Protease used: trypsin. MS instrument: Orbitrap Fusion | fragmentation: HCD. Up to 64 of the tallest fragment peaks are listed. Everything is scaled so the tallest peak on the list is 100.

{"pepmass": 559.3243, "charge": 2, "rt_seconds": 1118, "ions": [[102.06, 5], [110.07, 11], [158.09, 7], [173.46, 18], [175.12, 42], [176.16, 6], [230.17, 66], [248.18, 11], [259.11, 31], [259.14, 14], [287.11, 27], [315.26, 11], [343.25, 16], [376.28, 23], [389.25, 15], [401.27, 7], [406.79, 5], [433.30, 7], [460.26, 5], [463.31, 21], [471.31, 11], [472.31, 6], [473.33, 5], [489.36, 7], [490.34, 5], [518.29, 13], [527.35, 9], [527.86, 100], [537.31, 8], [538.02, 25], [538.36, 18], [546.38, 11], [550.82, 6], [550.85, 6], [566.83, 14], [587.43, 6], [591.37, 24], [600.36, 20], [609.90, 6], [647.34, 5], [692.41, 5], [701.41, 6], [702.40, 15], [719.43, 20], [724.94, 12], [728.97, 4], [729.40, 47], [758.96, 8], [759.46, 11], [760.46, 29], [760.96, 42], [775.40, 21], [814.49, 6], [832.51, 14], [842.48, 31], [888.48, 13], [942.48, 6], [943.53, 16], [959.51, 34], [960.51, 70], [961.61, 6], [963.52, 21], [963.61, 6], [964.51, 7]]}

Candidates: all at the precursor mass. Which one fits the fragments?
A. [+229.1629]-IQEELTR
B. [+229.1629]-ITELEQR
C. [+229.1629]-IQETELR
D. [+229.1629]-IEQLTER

Candidate A.

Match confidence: 90%
Not ruled out: [+229.1629]-LQEELTR [5%]
Explained peaks under the best match:
* 102.06 = imm. E
* 158.09 = y1-NH3+
* 175.12 = y1+
* 230.17 = whole tag
* 259.14 = y2-NH3+
* 315.26 = a1+
* 343.25 = b1+
* 389.25 = y3+
* 471.31 = b2+
* 518.29 = y4+
* 550.82 = p-NH3++
* 600.36 = b3+
* 647.34 = y5+
* 701.41 = a4+
* 729.40 = b4+
* 775.40 = y6+
* 814.49 = a5+
* 842.48 = b5+
* 943.53 = b6+